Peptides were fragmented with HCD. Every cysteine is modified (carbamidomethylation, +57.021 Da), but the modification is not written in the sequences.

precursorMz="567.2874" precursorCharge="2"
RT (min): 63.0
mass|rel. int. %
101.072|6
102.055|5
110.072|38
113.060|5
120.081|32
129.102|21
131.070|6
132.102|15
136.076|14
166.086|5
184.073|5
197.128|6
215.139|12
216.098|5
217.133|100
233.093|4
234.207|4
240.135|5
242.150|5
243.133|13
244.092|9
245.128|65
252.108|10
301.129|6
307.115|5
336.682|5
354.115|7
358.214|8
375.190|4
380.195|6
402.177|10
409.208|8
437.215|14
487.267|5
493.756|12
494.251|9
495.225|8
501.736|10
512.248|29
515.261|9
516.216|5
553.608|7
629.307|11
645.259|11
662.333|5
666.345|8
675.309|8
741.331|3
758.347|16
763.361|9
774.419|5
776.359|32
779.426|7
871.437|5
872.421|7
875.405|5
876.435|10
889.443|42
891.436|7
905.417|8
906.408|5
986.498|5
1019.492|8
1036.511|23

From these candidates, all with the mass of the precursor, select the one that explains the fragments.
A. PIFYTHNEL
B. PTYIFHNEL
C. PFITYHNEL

C; PFITYHNEL.

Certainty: 99%
Matched peaks:
y1	132.102
y3	375.190
y4	512.248
y5	675.309
y6	776.359
y7	889.443
y8	1036.511
b2	245.128
b3	358.214
b6²⁺	380.195
b7²⁺	437.215
b8²⁺	501.736
y2-H2O	243.133
y4-NH3	495.225
y6-H2O	758.347
y7-H2O	871.437
y7-NH3	872.421
y8-NH3	1019.492
a2	217.133
int IT-H2O	197.128
int IT	215.139
int NE-CO	216.098
int NE	244.092
int HN	252.108
int YH	301.129
int TYH	402.177
int ITYH	515.261
Imm-E	102.055
Imm-H	110.072
Imm-F	120.081
Imm-Y	136.076